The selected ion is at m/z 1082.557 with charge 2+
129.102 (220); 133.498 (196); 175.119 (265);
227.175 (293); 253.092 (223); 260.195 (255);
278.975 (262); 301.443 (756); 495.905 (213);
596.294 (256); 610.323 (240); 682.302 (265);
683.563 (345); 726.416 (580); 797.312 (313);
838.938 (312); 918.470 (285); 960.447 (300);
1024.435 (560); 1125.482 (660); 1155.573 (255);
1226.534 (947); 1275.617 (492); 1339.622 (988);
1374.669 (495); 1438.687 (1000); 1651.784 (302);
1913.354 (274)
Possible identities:
#1 ILASGANVVLTTGGIDDM[Oxidation]C[Carbamidomethyl]LK (very strong)
Modified residues: oxidation on M18 and carbamidomethylation on C19; Calculated mass: 2163.0915 Da; Intensity explained: 62%; Bonds covered: 9 of 20; Source protein: T-complex protein 1 subunit alpha (tcp1, Q9W792); Residues: 279-299; Neutral mass: 2163.099 Da
Annotated peaks:
129.10: y1-H2O
227.18: b2
260.20: y2
610.32: b7-NH3
726.42: b8
797.31: y6
960.45: y19-H2O++
1024.44: y9
1125.48: y10
1226.53: y11
1275.62: y12-CH4SO
1339.62: y12
1438.69: y13
1651.78: y15

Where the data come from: Sample species: Danio rerio. Sample conditions: material: gastrointestinal tract. Proteolysis: trypsin. Recorded with HCD fragmentation (instrument: Q Exactive HF).